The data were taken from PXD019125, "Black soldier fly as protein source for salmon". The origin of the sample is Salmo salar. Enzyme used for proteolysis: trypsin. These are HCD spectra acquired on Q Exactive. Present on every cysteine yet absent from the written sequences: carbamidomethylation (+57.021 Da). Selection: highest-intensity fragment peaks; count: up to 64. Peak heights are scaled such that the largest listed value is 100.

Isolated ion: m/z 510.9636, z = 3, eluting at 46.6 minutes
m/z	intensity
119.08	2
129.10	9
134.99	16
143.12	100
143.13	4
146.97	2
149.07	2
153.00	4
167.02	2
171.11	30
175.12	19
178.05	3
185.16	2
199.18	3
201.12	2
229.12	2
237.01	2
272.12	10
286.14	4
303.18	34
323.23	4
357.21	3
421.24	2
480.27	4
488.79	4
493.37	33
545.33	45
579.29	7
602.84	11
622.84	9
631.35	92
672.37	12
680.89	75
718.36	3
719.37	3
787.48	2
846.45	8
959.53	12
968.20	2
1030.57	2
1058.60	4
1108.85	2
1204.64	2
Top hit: GLVGDIIKRFEQR 99%
Molecular formula: C68H115N21O19 | Intensity explained: 80% | Bonds covered: 8 of 12 | Organism: Salmo salar | Order taken from the database: G1-L2, I7-R9, F10-E11
Annotation: 175.12 = y1, 303.18 = y2, 579.29 = y4, 488.79 = y7++, 545.33 = y8++, 602.84 = y9++, 631.35 = y10++, 421.24 = y10+++, 680.89 = y11++, 171.11 = b2, 718.36 = y5-NH3, 846.45 = y6-NH3, 480.27 = y7-NH3++, 622.84 = y10-NH3++, 672.37 = y11-NH3++, 143.12 = a2, 201.12 = int DI-CO, 229.12 = int DI, 272.12 = int VGD, 286.14 = int GDI